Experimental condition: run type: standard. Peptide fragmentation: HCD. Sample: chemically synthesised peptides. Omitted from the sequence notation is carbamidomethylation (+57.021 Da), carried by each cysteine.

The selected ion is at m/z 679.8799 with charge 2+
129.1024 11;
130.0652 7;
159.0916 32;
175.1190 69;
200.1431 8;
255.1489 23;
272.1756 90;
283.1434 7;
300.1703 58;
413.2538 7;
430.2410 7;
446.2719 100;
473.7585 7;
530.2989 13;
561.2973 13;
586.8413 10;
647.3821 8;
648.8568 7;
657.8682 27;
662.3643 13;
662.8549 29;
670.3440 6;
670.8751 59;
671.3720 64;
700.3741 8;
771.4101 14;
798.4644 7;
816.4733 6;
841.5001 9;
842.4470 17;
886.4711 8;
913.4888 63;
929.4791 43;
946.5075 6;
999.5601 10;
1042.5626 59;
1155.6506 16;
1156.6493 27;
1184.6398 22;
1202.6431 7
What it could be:
* WLLSAARDGTLR: very strong
Modifications: none | Molecular formula: C60H99N19O17 | Precursor error: -1.0 ppm | Explained intensity: 81% | Order not shown by the fragments: A5-R7, G9-L11
Assigned peaks: 175.1190 = y1 | 446.2719 = y4 | 561.2973 = y5 | 430.2410 = y8(2+) | 946.5075 = y9 | 473.7585 = y9(2+) | 530.2989 = y10(2+) | 586.8413 = y11(2+) | 300.1703 = b2 | 413.2538 = b3 | 798.4644 = b7 | 913.4888 = b8 | 1184.6398 = b11 | 700.3741 = y6-NH3 | 771.4101 = y7-NH3 | 842.4470 = y8-NH3 | 929.4791 = y9-NH3 | 1042.5626 = y10-NH3 | 1155.6506 = y11-NH3 | 272.1756 = a2 | 1156.6493 = a11 | 670.8751 = prec-H2O(2+) | 671.3720 = prec-NH3(2+) | 159.0916 = imm. W